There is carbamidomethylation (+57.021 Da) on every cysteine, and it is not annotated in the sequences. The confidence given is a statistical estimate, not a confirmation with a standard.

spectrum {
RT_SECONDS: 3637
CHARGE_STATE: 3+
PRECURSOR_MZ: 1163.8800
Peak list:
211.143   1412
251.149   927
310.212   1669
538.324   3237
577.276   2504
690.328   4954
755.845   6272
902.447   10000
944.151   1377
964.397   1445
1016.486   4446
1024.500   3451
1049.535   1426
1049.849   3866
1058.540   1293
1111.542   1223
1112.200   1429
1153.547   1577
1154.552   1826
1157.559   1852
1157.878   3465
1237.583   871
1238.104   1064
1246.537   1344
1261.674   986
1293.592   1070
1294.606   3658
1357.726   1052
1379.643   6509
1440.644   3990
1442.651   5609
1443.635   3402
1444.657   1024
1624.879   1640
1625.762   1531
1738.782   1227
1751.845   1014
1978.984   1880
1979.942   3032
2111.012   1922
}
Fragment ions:
902.447  y9
1016.486  y10 +N
1153.547  y11 +H
577.276  y11^2
1379.643  y13 +PE
690.328  y13^2
755.845  y14^2 +M
1738.782  y16 +ID
1024.500  y19^2 +PLV
1111.542  y31^3
964.397  b8
1246.537  b11 +PNA
1442.651  b13 +PV
1751.845  b16 +PLV
1979.942  b18 +ID
2111.012  b19 +M
1237.583  b22^2 +PEH
1294.606  b23^2 +N
1157.878  prec-H2O^3
211.143  int. PL
310.212  int. VPL
538.324  int. PLVID
1154.552  y11 iso1
ID: [Acetyl]-DADSTEFRPNAPVPLVIDMPEHNPGNLGGTMR [0.90]
PTMs: acetylation on the N-terminus | Formula: C149H233N43O50S2 | Monoisotopic mass: 3488.6453 Da | Share of listed intensity explained: 71% | Protein match: CTP synthase 2 (CTPS2, Q9NRF8) | Protein positions: 418-449 | Species: Homo sapiens | Observed mass: 3488.618 Da

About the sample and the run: This one is from Homo sapiens. Digestion protease: trypsin. The technique used to fragment the peptides was HCD.